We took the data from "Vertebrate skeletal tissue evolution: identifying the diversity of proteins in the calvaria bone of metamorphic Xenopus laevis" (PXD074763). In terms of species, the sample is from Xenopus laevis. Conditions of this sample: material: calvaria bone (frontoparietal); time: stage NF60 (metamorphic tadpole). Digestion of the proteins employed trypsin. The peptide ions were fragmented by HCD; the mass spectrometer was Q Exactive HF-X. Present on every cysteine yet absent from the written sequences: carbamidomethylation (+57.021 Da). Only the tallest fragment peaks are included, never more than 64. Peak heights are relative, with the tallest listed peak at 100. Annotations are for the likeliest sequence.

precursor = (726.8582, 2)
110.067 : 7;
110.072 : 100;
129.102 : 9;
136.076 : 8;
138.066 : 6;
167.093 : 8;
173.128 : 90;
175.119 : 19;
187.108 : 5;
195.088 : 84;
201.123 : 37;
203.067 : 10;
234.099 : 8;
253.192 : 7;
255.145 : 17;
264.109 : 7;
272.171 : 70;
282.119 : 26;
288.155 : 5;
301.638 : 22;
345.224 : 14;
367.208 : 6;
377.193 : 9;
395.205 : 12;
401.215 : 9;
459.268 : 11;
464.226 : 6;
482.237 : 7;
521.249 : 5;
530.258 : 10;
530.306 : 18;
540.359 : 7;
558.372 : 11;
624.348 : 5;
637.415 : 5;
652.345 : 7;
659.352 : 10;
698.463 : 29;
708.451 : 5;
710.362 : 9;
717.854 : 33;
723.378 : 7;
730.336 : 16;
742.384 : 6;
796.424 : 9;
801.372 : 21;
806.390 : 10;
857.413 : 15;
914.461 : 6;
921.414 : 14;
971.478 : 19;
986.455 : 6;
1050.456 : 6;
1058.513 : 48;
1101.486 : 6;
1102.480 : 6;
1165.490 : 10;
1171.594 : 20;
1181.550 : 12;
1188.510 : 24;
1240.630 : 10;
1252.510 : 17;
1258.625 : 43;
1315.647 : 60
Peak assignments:
175.119 y1
272.171 y2
401.215 y3
530.258 y4
730.336 y6
801.372 y7
914.461 y8
971.478 y9
1058.513 y10
1171.594 y11
1258.625 y12
1315.647 y13
195.088 b2
282.119 b3
395.205 b4
482.237 b5
652.345 b7
723.378 b8
1181.550 b12
255.145 y2-NH3
1240.630 y12-H2O
264.109 b3-H2O
377.193 b4-H2O
464.226 b5-H2O
521.249 b6-H2O
167.093 a2
367.208 a4
624.348 a7
717.854 prec-H2O^2
173.128 SL-CO internal
201.123 SL internal
288.155 SLS internal
110.072 H immonium
Peptide call: HGSLSGLAAEEEPR (99%)
PTMs: none | Share of listed intensity explained: 72% | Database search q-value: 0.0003 | Protein match: Sister chromatid cohesion protein PDS5 homolog B-A-like isoform X1 (XB22065621.L, A0A8J0VN95) | Taxon: Xenopus laevis | Observed mass: 1451.702 Da